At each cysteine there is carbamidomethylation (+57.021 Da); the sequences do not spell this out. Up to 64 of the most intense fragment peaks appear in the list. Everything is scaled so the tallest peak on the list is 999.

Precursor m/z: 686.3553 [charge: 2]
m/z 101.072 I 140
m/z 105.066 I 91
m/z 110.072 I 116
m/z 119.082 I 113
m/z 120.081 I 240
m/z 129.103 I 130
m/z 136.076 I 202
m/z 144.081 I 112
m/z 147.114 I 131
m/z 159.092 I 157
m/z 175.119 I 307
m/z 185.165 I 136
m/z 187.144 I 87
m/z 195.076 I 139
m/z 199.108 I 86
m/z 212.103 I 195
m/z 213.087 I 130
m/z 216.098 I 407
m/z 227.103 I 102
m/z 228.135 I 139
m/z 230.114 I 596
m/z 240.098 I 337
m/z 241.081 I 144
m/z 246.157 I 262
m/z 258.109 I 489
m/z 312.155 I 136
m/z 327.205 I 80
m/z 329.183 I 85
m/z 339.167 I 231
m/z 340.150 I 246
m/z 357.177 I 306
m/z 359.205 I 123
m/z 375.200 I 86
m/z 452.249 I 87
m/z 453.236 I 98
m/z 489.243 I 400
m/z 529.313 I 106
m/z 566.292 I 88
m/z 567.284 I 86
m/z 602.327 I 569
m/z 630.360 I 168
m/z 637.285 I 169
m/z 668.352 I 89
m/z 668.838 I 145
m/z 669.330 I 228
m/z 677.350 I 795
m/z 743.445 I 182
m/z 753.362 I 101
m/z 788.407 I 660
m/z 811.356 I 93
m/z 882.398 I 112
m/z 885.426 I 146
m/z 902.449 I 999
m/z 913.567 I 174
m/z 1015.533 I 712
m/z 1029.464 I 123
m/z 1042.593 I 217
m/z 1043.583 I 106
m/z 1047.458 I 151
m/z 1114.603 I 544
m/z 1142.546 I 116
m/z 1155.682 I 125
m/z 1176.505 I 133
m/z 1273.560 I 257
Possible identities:
* QEVLNWLNEAR (confidence 0.99)
PTMs: none
Molecular formula: C60H94N18O19
Calculated monoisotopic mass: 1370.6943 Da
Explained intensity: 62%
Cleavages seen: 9 of 10
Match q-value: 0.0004
Precursor neutral mass: 1370.696 Da
Order not fixed by the main ion series: Q1-E2
Peak identities: 175.119 (y1); 246.157 (y2); 375.200 (y3); 489.243 (y4); 602.327 (y5); 788.407 (y6); 902.449 (y7); 1015.533 (y8); 1114.603 (y9); 258.109 (b2); 357.177 (b3); 885.426 (y7-NH3); 240.098 (b2-H2O); 241.081 (b2-NH3); 339.167 (b3-H2O); 340.150 (b3-NH3); 452.249 (b4-H2O); 453.236 (b4-NH3); 566.292 (b5-H2O); 567.284 (b5-NH3); 753.362 (b6-NH3); 101.072 (a1); 230.114 (a2); 329.183 (a3); 677.350 (prec-H2O++); 228.135 (int(LN)); 327.205 (int(VLN)); 159.092 (imm W)

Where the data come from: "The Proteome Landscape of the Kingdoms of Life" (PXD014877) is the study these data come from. Sample details: organism: Gallus gallus; fraction: high-pH fraction 7. Digestion was done with trypsin. Instrument used: Q Exactive. Fragmentation used: HCD.